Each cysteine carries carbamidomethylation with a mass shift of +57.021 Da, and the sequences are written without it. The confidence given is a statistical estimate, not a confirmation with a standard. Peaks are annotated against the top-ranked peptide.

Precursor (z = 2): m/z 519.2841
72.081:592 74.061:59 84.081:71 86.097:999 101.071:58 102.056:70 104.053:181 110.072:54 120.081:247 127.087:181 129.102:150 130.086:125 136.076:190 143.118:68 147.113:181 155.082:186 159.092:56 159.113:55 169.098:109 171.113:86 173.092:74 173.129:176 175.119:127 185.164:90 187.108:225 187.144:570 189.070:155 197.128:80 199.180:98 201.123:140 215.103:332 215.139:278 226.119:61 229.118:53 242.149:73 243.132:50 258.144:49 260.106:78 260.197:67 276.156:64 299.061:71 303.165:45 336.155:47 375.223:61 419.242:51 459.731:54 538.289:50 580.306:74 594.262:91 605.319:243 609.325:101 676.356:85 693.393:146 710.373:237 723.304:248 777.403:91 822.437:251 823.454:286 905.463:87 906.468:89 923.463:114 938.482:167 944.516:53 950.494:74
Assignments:
y1 147.11
y2 276.16
y3 375.22
y4 538.29
y5 609.33
y6 710.37
y7 823.45
y8 938.48
b2 215.10
y1-H2O 129.10
y1-NH3 130.09
y2-H2O 258.14
a2 187.11
TAY internal 336.16
imm V 72.08
imm T 74.06
imm K-NH3 84.08
imm L/I 86.10
imm E 102.06
imm Y 136.08
First choice: VDLTAYVEK
Confidence: strong
PTMs: none; Chemical formula: C47H76N10O16; Backbone bonds with an ion: 8 of 8; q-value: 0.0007; Residues whose order the peaks leave open: none

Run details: The sample material stems from Arabidopsis thaliana. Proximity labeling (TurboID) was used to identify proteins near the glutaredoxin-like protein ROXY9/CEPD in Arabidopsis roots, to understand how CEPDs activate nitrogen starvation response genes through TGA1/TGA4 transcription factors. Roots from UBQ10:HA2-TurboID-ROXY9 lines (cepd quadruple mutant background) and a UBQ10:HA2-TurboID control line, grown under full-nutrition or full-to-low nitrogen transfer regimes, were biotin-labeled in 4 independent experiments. Proteins were cut into peptides with trypsin. The mass spectrometer used for acquisition was Q Exactive HF. These are deconvoluted peaks, so an ion of higher charge, the precursor included, can appear at its 1+ m/z.